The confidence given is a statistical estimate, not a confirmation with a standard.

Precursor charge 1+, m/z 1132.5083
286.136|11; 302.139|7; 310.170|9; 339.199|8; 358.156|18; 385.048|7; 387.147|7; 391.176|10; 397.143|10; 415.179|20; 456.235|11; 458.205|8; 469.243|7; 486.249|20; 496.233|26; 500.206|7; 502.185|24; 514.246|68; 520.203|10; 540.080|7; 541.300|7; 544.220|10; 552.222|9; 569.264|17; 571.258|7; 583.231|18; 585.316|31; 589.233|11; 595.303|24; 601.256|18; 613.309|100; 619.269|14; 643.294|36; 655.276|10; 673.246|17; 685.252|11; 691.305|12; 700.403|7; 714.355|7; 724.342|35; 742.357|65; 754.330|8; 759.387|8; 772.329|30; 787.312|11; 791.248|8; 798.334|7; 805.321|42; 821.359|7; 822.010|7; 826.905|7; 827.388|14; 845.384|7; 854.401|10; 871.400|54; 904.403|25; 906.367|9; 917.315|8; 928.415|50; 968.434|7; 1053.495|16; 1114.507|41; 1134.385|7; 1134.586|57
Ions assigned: {"286.136": "int VGE", "358.156": "int EVE", "415.179": "int GEVE", "486.249": "a5", "496.233": "b5-18", "502.185": "y4-18", "514.246": "b5", "520.203": "y4", "585.316": "a6", "595.303": "b6-18", "601.256": "y5-18", "613.309": "b6", "619.269": "y5", "714.355": "a7", "724.342": "b7-18", "742.357": "b7", "787.312": "y7-18", "805.321": "y7", "871.400": "b8", "904.403": "y8", "928.415": "b9", "1114.507": "precursor-18"}
Candidates: {"EVVGEVEEGW": "99%"}
Modified residues: none
Molecular formula: C50H73N11O19
Monoisotopic mass: 1131.5084 Da
Mass error: -6.5 ppm
Bonds covered: 7 of 9
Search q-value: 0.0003
Source protein: SH3 domain-containing kinase-binding protein 1 (SH3KBP1, Q96B97)
Location: 126-135
Species: Homo sapiens
Precursor neutral mass: 1131.501 Da

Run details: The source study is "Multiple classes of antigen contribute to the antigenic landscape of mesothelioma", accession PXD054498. Species of origin: Homo sapiens. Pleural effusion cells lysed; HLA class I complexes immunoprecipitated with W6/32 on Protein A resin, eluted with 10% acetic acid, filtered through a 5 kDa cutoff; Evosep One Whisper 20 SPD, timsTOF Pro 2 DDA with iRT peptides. Sample conditions: material: pleural effusion cells; clinical group: epithelioid malignant pleural mesothelioma; extract: HLA class I peptides (W6/32 immunoprecipitation). Which protease was used? None; the peptides were measured undigested. Instrument: Bruker Daltonics timsTOF series.